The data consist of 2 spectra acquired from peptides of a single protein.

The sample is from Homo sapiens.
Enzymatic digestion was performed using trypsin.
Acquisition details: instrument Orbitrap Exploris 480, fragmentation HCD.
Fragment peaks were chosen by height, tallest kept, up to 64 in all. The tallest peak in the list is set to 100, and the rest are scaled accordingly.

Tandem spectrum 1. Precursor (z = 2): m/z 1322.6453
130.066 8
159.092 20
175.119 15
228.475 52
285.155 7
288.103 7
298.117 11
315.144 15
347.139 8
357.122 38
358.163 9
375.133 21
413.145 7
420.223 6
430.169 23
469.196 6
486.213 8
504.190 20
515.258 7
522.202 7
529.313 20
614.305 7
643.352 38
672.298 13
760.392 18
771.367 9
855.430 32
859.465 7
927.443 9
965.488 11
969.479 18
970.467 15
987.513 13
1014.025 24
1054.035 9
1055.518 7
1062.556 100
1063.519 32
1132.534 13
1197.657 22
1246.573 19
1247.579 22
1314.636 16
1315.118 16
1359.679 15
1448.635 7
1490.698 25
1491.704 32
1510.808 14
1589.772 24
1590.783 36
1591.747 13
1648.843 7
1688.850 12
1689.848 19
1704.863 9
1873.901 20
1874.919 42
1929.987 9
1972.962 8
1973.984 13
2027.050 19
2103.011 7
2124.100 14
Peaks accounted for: y1 +R = 175.119; y4 +PKE = 529.313; y5 +N = 643.352; y7 +PD = 855.430; y8 +N = 969.479; y9 +Y = 1132.534; y10 +N = 1246.573; y11 +L = 1359.679; y12 +M = 1490.698; y13 +V = 1589.772; y14 +V = 1688.850; y16 +GQ = 1873.901; y17 +V = 1972.962; b2 +WQ = 315.144; b3 +D = 430.169; b5 +LE = 672.298; b6 +V = 771.367; b9 +GQV = 1055.518; b2-NH3 = 298.117; b3-NH3 = 413.145; int VGQ = 285.155; int DLE = 358.163; W immonium = 159.092; y10+i = 1247.579; y12+i = 1491.704; y13+i = 1590.783; y14+i = 1689.848; y16+i = 1874.919
Candidate sequences:
1. WQDLEVGQVVMLNYNPDNPKER: 99%

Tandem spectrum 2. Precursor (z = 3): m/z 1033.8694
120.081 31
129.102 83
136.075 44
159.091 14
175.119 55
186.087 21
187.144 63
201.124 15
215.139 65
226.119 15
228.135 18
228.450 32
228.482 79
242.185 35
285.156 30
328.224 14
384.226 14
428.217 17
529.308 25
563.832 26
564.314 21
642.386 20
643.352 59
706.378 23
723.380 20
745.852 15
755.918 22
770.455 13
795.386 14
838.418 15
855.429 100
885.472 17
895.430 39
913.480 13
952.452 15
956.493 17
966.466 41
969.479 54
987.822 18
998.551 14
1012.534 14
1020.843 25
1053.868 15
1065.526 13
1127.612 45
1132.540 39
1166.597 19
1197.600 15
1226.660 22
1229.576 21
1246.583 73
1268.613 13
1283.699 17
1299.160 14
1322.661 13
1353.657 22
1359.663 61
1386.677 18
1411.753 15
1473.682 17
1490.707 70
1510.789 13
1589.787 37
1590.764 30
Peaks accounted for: y1 +R = 175.119; y4 +PKE = 529.308; y5 +N = 643.352; y7 +PD = 855.429; y7^2 = 428.217; y8 +N = 969.479; y9 +Y = 1132.540; y10 +N = 1246.583; y11 +L = 1359.663; y12 +M = 1490.707; y12^2 = 745.852; y13 +V = 1589.787; y13^2 = 795.386; y22^2 = 1322.661; y23^2 +K = 1386.677; b2 +TI = 215.139; b3 +I = 328.224; b5 +KW = 642.386; b6 +Q = 770.455; b7 +D = 885.472; b8 +L = 998.551; b9 +E = 1127.612; b9^2 = 564.314; b10 +V = 1226.660; b11 +G = 1283.699; b12 +Q = 1411.753; b12^2 = 706.378; b13^2 +V = 755.918; y7-NH3 = 838.418; y8-NH3 = 952.452; y10-NH3 = 1229.576; y12-NH3 = 1473.682; a2 = 187.144; int GQ = 186.087; int QV = 228.135; int IK = 242.185; int VGQ = 285.156; int VGQV = 384.226; Y immonium = 136.075; W immonium = 159.091
Candidate sequences:
1. TIIKWQDLEVGQVVMLNYNPDNPKER: 99%

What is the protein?
E3 ubiquitin-protein ligase UHRF1 (UHRF1, Q96T88).

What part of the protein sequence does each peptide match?
TIIKWQDLEVGQVVMLNYNPDNPKER (210-235), WQDLEVGQVVMLNYNPDNPKER (214-235).

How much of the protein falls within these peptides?
Coverage: 26 of 793 residues, 3%.